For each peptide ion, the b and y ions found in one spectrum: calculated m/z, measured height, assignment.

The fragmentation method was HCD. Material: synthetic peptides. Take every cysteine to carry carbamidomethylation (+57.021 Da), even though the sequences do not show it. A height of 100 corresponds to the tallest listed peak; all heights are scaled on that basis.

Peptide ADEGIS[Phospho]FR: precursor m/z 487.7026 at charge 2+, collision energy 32
• [175.119, 35] [y1]
• [187.071, 100] [b2]
• [301.639, 3] [y4++]
• [316.114, 8] [b3]
• [322.187, 37] [y2]
• [330.149, 1] [y5++]
• [373.135, 7] [b4]
• [489.186, 30] [y3]
• [602.270, 2] [y4]
• [659.291, 31] [y5]
• [788.334, 7] [y6]
• [903.361, 6] [y7]

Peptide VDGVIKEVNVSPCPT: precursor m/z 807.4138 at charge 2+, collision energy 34
• [215.103, 4] [b2]
• [217.118, 100] [y2]
• [272.124, 18] [b3]
• [371.193, 13] [b4]
• [377.149, 17] [y3]
• [474.202, 18] [y4]
• [484.277, 5] [b5]
• [561.234, 8] [y5]
• [612.372, 2] [b6]
• [741.414, 9] [b7]
• [840.483, 7] [b8]
• [954.525, 5] [b9]
• [1053.594, 4] [b10]
• [1140.626, 4] [b11]
• [1397.709, 2] [b13]

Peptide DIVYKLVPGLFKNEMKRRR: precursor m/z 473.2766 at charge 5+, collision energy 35
• [175.119, 31] [y1]
• [229.118, 21] [b2]
• [373.217, 3] [y8+++]
• [373.732, 6] [y5++]
• [422.240, 8] [y9+++]
• [438.253, 4] [y6++]
• [459.935, 7] [y10+++]
• [464.779, 6] [b8++]
• [478.942, 17] [y11+++]
• [495.275, 14] [y7++]
• [511.293, 100] [y12+++]
• [544.316, 8] [y13+++]
• [559.322, 17] [y8++]
• [582.010, 3] [y14+++]
• [615.416, 4] [y4]
• [624.709, 6] [y15+++]
• [632.856, 18] [y9++]
• [689.398, 7] [y10++]
• [717.909, 18] [y11++]
• [732.429, 11] [b6]
• [766.436, 34] [y12++]
• [815.970, 4] [y13++]
• [831.497, 1] [b7]
• [872.512, 3] [y14++]